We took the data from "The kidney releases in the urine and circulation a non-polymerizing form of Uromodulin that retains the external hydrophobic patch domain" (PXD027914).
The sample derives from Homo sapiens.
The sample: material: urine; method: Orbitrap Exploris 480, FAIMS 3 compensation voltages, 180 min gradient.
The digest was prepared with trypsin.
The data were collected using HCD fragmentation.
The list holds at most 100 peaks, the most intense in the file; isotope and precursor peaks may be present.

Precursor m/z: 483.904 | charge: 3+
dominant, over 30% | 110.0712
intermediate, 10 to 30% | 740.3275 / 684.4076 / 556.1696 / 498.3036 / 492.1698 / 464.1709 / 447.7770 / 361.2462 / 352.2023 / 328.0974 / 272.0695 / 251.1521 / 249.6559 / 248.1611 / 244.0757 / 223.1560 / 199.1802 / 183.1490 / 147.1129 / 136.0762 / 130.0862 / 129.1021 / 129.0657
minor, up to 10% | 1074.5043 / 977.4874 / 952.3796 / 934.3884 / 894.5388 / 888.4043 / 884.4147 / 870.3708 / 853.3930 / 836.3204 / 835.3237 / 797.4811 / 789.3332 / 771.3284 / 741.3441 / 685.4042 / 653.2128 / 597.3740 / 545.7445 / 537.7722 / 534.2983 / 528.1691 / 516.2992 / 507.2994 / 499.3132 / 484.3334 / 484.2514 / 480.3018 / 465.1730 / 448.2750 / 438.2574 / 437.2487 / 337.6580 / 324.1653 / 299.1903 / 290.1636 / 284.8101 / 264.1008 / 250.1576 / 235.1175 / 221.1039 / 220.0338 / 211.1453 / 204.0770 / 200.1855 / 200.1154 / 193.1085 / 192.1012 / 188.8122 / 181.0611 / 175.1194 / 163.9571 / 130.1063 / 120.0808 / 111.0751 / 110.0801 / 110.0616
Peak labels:
- 147.1129: y1
- 248.1611: y2
- 361.2462: y3
- 498.3036: y4
- 249.6559: y4^2+
- 597.3740: y5
- 299.1903: y5^2+
- 684.4076: y6
- 797.4811: y7
- 894.5388: y8
- 447.7770: y8^2+
- 516.2992: y9^2+
- 272.0695: b2
- 556.1696: b4
- 653.2128: b5
- 129.1021: y1-H2O
- 130.0862: y1-NH3
- 480.3018: y4-H2O
- 507.2994: y9-H2O^2+
- 492.1698: b4-CH4SO
- 789.3332: b7-CH4SO
- 835.3237: b7-H2O
- 888.4043: b8-CH4SO
- 934.3884: b8-H2O
- 244.0757: a2
- 528.1691: a4
- 183.1490: internal-PL-CO
- 211.1453: internal-PL
- 223.1560: internal-HL-CO
- 235.1175: internal-HP
- 251.1521: internal-HL
- 324.1653: internal-SVH
- 437.2487: internal-LSVH
- 110.0712: imm(H)
- 111.0751: imm(H) 13C
- 130.1063: y1-H2O 13C
- 250.1576: y4^2+ 13C
- 448.2750: y8^2+ 13C
- 836.3204: b7-H2O 13C
Matches:
1) [-17.0265]-QC[+57.0215]M[+15.9949]HPLSVHLTK (0.99)
Elemental formula: C62H100N18O18S2 | Theoretical neutral mass: 1448.6904 Da | Explained intensity: 62% | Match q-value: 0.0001 | Protein match: Latent-transforming growth factor beta-binding protein 1 (LTBP1, Q14766) | Position in protein: 688-699 | Species: Homo sapiens | Order not shown by the fragments: Q1-C2